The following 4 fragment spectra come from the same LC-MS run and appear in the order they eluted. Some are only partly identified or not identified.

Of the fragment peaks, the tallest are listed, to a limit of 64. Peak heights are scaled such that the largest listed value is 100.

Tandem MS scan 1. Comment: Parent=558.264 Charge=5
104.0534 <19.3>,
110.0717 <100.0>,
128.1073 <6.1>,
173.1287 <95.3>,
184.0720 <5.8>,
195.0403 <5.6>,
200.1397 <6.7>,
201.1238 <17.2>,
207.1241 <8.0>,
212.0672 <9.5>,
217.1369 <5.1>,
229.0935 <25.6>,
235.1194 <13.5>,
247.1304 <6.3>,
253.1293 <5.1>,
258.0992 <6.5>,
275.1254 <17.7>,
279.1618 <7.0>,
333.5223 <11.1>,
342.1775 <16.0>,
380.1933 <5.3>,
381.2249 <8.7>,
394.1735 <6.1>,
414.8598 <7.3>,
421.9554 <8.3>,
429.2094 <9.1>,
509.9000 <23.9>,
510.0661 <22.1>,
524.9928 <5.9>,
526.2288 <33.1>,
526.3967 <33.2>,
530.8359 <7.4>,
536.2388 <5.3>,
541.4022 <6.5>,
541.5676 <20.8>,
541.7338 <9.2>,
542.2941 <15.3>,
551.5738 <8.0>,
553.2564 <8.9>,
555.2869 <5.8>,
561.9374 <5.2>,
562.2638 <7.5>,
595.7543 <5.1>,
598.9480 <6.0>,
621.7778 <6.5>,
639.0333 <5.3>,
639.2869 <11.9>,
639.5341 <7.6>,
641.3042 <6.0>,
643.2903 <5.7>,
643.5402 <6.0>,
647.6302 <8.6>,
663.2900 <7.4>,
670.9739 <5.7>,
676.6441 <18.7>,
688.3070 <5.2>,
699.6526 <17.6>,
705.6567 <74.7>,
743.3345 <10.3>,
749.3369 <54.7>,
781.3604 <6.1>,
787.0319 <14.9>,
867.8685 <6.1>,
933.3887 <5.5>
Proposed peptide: SINNLMSSEQQHHHSHHHHQPHK
Conf.: 90%
Molecular formula: C116H171N45O35S | Monoisotopic mass: 2786.2705 Da | Bond coverage: 9 of 22 | Measured neutral mass: 2786.284 Da
Annotated peaks:
- 104.0534: Imm-M
- 110.0717: Imm-H
- 173.1287: a2
- 201.1238: b2
- 207.1241: internal-PH-CO
- 229.0935: internal-NN
- 235.1194: internal-PH
- 247.1304: internal-HH-CO
- 275.1254: internal-HH
- 342.1775: internal-INN
- 381.2249: y3
- 429.2094: b4
- 542.2941: b5
- 561.9374: y13+++
- 641.3042: y10++
- 647.6302: y15+++
- 676.6441: y16+++
- 705.6567: y17+++
- 743.3345: b7-NH3
- 749.3369: y18+++
- 787.0319: y19+++

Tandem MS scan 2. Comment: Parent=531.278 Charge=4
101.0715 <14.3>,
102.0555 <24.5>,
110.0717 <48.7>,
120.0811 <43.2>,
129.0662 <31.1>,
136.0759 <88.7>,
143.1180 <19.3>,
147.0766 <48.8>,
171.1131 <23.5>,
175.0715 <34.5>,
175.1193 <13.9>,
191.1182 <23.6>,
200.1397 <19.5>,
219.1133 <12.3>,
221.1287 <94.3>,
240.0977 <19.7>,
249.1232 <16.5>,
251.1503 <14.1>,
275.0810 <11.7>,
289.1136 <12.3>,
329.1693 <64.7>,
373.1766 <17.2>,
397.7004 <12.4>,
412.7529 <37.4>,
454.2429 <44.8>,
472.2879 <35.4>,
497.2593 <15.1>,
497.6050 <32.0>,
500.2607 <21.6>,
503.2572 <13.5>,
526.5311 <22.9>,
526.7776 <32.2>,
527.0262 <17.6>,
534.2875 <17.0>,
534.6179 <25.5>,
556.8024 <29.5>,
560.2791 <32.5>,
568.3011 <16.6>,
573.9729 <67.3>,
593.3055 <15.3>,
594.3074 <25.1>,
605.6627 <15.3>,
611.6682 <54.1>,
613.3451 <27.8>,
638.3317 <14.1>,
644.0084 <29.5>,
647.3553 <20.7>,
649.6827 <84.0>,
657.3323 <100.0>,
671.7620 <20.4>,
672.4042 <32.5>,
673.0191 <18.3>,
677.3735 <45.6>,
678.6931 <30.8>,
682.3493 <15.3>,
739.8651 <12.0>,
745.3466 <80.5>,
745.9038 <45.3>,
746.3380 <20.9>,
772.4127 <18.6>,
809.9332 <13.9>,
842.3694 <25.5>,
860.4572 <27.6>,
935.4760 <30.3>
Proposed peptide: SSNLTQHQLLHTGERPFR picked at isotope +1
Conf.: 65%
Alternatives: SSN[Deamidated]LTQHQLLHTGERPFR (25%)
Measured neutral mass: 2121.083 Da (M+1 peak)
Annotated peaks (top candidate):
- 101.0715: Imm-Q
- 102.0555: Imm-E
- 110.0717: Imm-H
- 120.0811: Imm-F
- 147.0766: a2
- 175.0715: b2
- 175.1193: y1
- 251.1503: internal-LH
- 289.1136: b3
- 454.2429: b12+++
- 497.6050: y12+++
- 500.2607: y8++
- 526.5311: parent-H2O++++
- 526.7776: parent-NH3++++
- 527.0262: parent-NH3++++ isotope
- 556.8024: y9++
- 573.9729: y14+++
- 611.6682: y15+++
- 613.3451: y10++
- 649.6827: y16+++
- 677.3735: y11++
- 678.6931: y17+++
- 745.9038: y12++
- 809.9332: y13++
- 860.4572: y14++

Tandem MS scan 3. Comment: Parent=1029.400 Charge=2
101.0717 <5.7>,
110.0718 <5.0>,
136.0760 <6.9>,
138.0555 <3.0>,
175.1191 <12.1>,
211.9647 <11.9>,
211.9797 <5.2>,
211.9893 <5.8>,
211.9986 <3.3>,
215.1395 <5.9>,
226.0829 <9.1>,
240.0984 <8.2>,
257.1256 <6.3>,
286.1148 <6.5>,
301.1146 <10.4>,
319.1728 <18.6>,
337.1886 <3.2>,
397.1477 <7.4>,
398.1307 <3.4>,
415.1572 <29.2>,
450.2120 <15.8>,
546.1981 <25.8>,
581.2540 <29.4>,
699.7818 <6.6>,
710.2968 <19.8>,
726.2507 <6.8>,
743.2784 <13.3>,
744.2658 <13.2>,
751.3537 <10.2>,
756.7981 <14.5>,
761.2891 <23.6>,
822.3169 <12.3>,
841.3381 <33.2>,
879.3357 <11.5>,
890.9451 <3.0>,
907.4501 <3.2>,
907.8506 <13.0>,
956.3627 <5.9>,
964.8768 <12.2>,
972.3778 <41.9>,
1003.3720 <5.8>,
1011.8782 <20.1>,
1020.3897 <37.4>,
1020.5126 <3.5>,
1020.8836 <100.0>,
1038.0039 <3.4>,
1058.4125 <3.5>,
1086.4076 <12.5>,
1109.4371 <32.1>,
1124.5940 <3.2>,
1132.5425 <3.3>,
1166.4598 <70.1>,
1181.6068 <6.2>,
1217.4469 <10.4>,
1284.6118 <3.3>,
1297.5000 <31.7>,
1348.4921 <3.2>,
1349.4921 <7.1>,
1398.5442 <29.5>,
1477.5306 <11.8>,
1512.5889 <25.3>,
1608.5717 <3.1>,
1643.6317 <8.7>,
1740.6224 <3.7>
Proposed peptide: [Acetyl]-SNGNMNTMGHMMEMMGSR
Conf.: 99%
Molecular formula: C77H128N26O28S6 | Monoisotopic mass: 2056.7716 Da | Bond coverage: 16 of 17 | Measured neutral mass: 2056.785 Da
Annotated peaks:
- 110.0718: Imm-H
- 175.1191: y1
- 226.0829: b2-H2O
- 286.1148: internal-NGN
- 301.1146: b3
- 319.1728: y3
- 397.1477: b4-H2O
- 398.1307: b4-NH3
- 415.1572: b4
- 450.2120: y4
- 546.1981: b5
- 581.2540: y5
- 699.7818: y12++
- 710.2968: y6
- 743.2784: b7-H2O
- 744.2658: b7-NH3
- 756.7981: y13++
- 761.2891: b7
- 822.3169: y14++
- 841.3381: y7
- 879.3357: y15++
- 907.8506: y16++
- 956.3627: y17-NH3++
- 964.8768: y17++
- 972.3778: y8
- 1020.3897: parent-H2O++
- 1020.8836: parent-NH3++
- 1058.4125: a10
- 1086.4076: b10
- 1109.4371: y9
- 1166.4598: y10
- 1217.4469: b11
- 1297.5000: y11
- 1348.4921: b12
- 1398.5442: y12
- 1477.5306: b13
- 1512.5889: y13
- 1608.5717: b14
- 1643.6317: y14

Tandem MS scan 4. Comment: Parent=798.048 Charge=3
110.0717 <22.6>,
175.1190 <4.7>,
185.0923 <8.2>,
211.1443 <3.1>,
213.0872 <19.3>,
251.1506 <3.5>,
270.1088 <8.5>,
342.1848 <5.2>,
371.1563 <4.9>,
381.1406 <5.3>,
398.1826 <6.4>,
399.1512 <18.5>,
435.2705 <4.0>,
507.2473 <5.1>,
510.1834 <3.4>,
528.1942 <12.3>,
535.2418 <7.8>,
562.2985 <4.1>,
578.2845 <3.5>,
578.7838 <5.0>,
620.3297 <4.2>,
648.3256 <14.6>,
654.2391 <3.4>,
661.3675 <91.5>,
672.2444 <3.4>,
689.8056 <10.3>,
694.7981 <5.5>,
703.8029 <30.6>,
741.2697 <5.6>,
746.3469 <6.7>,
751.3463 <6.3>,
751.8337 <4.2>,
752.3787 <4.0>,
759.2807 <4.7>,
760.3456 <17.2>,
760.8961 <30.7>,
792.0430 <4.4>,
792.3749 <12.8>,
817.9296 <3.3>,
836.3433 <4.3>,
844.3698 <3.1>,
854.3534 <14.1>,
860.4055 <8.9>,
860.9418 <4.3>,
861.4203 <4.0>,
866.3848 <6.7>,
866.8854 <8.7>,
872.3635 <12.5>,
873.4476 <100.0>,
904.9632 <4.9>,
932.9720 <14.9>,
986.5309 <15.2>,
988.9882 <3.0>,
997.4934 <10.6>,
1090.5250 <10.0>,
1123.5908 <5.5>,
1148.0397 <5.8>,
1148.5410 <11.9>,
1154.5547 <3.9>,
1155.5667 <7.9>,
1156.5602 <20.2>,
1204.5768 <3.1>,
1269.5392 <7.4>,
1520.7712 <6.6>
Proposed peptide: PDGEEGSSIPWNHLPDPEIFR
Conf.: 99%
Molecular formula: C107H154N28O35 | Monoisotopic mass: 2391.1131 Da | Bond coverage: 14 of 20 | Measured neutral mass: 2391.122 Da
Annotated peaks:
- 110.0717: Imm-H
- 175.1190: y1
- 185.0923: a2
- 211.1443: internal-IP
- 213.0872: b2
- 251.1506: internal-HL
- 270.1088: b3
- 371.1563: a4
- 381.1406: b4-H2O
- 398.1826: internal-PWN
- 399.1512: b4
- 435.2705: y3
- 510.1834: b5-H2O
- 528.1942: b5
- 535.2418: internal-PWNH
- 562.2985: y9++
- 648.3256: internal-PWNHL
- 654.2391: b7-H2O
- 661.3675: y5
- 672.2444: b7
- 694.7981: b13-H2O++
- 703.8029: b13++
- 741.2697: b8-H2O
- 751.3463: b14-H2O++
- 751.8337: b14-NH3++
- 752.3787: y12-NH3++
- 759.2807: b8
- 760.3456: b14++
- 792.0430: parent-H2O+++
- 792.3749: parent-NH3+++
- 844.3698: a9
- 854.3534: b9-H2O
- 860.9418: y14++
- 866.3848: b16++
- 866.8854: b16++ isotope
- 872.3635: b9
- 873.4476: y7
- 932.9720: y16++
- 986.5309: y8
- 988.9882: y17-NH3++
- 997.4934: y17++
- 1090.5250: y19++
- 1123.5908: y9
- 1148.0397: y20++
- 1148.5410: y20++ isotope
- 1269.5392: b12
- 1520.7712: y12

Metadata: The sample derives from Homo sapiens. U2OS cells expressing lysine-deficient tagged SUMO; SUMO conjugates purified, digested, SUMO-modified peptides enriched and analysed unfractionated and in fractions by nanoLC-MS/MS on a Q Exactive HF. Experimental condition: strain: U2OS; material: cells; method: Q Exactive HF. The fragments were produced by HCD.